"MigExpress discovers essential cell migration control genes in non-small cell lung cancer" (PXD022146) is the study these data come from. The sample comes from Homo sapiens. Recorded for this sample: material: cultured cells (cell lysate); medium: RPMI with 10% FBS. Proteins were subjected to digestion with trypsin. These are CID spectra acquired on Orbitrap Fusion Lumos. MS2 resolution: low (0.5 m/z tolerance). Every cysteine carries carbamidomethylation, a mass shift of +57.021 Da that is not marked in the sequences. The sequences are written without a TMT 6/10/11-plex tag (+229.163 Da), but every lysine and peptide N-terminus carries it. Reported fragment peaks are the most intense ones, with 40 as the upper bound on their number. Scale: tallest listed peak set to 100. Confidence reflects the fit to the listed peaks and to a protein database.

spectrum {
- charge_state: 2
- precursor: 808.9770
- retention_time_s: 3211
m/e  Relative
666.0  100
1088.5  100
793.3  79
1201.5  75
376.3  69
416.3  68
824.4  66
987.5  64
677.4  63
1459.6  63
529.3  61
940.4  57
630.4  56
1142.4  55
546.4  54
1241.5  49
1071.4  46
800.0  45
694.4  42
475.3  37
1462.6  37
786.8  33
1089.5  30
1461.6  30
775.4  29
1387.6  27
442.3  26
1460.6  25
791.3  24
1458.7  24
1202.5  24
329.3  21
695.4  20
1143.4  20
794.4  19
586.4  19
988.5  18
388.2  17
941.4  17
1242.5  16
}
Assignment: WLTYFMAVK
Confidence: 0.90
Could also be: none close
Modifications: only the fixed ones
Precursor mass error: +11.9 ppm
Taxon: Homo sapiens
Fragment matches:
y(1): 376.3
a(1): 388.2
b(1): 416.3
y(2): 475.3
b(2): 529.3
y(3): 546.4
b(3): 630.4
y(4): 677.4
b(4)-H2O: 775.4
b(4): 793.3
b(4) M+1: 794.4
parent-H2O++: 800.0
y(5): 824.4
b(5): 940.4
b(5) M+1: 941.4
y(6): 987.5
y(6) M+1: 988.5
b(6): 1071.4
y(7): 1088.5
y(7) M+1: 1089.5
b(7): 1142.4
b(7) M+1: 1143.4
y(8): 1201.5
y(8) M+1: 1202.5
b(8): 1241.5
b(8) M+1: 1242.5